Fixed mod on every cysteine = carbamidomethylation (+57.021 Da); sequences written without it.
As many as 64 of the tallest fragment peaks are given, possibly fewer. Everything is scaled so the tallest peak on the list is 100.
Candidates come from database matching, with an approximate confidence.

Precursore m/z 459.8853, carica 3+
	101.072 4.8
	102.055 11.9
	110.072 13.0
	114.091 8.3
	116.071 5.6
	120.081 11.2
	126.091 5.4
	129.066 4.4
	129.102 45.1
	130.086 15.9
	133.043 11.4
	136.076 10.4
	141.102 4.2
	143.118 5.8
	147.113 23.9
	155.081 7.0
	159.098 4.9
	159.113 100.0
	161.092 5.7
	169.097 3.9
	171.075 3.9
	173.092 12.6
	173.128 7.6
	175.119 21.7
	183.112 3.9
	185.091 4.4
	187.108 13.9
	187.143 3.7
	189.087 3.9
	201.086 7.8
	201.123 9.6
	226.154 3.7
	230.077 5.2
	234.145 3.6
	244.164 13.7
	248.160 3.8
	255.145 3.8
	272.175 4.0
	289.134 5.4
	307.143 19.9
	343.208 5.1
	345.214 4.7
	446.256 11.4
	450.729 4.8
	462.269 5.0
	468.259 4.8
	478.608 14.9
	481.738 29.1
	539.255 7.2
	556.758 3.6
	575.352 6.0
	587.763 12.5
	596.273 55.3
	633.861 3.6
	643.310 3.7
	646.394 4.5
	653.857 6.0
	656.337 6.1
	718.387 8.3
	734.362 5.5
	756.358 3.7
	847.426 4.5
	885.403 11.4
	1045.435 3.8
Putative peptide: SVNDLRQEECK (near certain)
Formula: C54H92N18O22S
Share of listed intensity explained: 53%
Backbone bonds with an ion: 5 of 10
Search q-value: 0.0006
Protein match: N-acetylgalactosaminyltransferase 7 (Galnt7, Q80VA0)
Taxon: Mus musculus
Observed mass: 1376.634 Da
Annotation: imm Q (101.072) | imm E (102.055) | y1-H2O (129.102) | y1-NH3 (130.086) | imm C(cam) (133.043) | y1 (147.113) | a2 (159.113) | b2-H2O (169.097) | b2 (187.108) | internal-ND (230.077) | y2-H2O (289.134) | y2 (307.143) | y7^2+ (481.738) | y8^2+ (539.255) | y9-NH3^2+ (587.763) | y9^2+ (596.273)

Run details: This sample is of Mus musculus origin. Digestion protease: trypsin.